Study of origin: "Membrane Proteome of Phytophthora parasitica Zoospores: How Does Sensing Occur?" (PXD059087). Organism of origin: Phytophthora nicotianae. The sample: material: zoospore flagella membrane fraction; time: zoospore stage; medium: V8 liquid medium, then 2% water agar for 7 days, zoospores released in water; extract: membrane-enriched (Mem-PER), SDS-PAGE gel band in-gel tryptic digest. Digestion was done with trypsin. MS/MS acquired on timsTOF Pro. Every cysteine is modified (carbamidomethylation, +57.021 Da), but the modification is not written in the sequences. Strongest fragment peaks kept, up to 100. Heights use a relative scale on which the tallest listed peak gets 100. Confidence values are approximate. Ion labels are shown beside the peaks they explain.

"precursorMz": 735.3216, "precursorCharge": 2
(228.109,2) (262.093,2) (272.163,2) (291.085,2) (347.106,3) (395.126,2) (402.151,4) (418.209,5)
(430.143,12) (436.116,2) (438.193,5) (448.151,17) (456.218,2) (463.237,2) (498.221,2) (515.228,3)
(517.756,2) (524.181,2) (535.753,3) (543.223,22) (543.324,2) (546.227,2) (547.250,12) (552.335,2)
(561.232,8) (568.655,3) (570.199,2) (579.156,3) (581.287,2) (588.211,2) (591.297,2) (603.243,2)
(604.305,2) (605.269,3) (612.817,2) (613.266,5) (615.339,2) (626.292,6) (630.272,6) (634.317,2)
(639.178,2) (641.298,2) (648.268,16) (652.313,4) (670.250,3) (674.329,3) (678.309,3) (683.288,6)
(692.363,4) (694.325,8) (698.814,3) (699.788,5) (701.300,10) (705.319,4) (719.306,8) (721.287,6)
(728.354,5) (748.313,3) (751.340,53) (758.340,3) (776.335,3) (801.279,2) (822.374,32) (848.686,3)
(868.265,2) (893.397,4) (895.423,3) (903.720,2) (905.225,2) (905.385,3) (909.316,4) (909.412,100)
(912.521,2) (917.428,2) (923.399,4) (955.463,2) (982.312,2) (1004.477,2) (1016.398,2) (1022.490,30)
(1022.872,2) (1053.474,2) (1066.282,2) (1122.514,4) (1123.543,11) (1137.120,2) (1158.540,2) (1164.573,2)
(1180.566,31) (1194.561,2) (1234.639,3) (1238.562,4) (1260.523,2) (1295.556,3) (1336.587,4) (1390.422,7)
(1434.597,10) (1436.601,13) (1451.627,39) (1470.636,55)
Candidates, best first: no peptide assigned